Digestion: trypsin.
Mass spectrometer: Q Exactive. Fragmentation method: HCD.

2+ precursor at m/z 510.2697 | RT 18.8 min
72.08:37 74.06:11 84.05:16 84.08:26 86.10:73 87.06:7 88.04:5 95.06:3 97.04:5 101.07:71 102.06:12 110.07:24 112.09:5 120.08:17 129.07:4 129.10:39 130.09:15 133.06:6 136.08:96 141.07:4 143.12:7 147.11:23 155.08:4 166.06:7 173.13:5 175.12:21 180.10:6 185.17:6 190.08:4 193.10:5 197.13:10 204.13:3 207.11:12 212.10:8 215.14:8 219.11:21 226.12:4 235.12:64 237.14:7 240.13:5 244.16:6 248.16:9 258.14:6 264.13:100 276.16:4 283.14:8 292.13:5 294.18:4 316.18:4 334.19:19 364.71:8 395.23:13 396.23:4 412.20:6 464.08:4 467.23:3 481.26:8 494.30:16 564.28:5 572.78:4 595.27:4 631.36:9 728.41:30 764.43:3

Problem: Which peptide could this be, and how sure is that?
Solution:
* [+57.0215]-AYPHVFTK	85%

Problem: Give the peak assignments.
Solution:
147.11: y1 +K
248.16: y2 +T
395.23: y3 +F
494.30: y4 +V
631.36: y5 +H
316.18: y5^2+
728.41: y6 +P
364.71: y6^2+
129.07: b1 +[+57.0215]-A
292.13: b2 +Y
129.10: y1-H2O
130.09: y1-NH3
101.07: a1
264.13: a2
235.12: int PH
237.14: int HV
334.19: int PHV
481.26: int PHVF
72.08: V immonium
74.06: T immonium
84.08: K-NH3 immonium
110.07: H immonium
120.08: F immonium
136.08: Y immonium